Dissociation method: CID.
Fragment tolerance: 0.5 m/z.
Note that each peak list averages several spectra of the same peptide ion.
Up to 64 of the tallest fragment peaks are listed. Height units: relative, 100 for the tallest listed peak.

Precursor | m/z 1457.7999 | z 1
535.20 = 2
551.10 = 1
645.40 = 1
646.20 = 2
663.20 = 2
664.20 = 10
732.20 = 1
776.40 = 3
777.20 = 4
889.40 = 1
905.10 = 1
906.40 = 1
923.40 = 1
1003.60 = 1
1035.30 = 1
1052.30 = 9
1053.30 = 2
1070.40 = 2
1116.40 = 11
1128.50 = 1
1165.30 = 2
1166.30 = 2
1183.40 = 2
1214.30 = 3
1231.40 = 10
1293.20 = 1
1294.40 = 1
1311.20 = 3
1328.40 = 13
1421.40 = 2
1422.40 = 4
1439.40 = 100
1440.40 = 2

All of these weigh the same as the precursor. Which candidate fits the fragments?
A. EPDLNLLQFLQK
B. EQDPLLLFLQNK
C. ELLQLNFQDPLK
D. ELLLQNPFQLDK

A.

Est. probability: 99%
Annotation: y5 = 663.20, b6-H2O = 664.20, y6 = 776.40, b7-H2O = 777.20, b9-H2O = 1052.30, b9-H2O isotope = 1053.30, y9 = 1116.40, b10 = 1183.40, y10 = 1231.40, y11 = 1328.40, precursor-H2O = 1439.40